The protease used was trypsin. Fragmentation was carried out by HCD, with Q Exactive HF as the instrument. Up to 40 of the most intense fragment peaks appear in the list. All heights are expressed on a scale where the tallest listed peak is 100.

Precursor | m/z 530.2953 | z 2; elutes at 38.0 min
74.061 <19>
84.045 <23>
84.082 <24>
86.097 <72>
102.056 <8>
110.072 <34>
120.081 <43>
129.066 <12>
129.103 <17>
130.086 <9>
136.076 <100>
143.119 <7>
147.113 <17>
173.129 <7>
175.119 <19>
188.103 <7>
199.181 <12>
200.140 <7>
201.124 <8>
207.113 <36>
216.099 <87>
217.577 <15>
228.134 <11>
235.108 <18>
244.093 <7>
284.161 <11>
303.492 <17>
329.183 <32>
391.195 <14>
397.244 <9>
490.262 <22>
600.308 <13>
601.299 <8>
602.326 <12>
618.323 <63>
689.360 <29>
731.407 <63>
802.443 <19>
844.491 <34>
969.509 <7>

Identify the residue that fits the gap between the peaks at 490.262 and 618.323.
gap=128.061; residue=glutamine (Q); residue mass=128.059

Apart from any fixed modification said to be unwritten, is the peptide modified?
None.

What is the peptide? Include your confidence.
QSLIQDLSR 0.99

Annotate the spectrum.
84.05: immonium Q-NH3; 86.10: immonium L/I; 173.13: internal-SL-CO; 175.12: y1; 188.10: a2; 201.12: internal-SL; 216.10: b2; 244.09: internal-QD; 329.18: b3; 490.26: y4; 600.31: y5-H2O; 601.30: y5-NH3; 618.32: y5; 731.41: y6; 844.49: y7

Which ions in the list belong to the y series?
y1, y4, y5, y6 and y7.

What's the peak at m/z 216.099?
The m/z 216.099 peak is b2, meaning the first 2 residues (QS), charge 1+.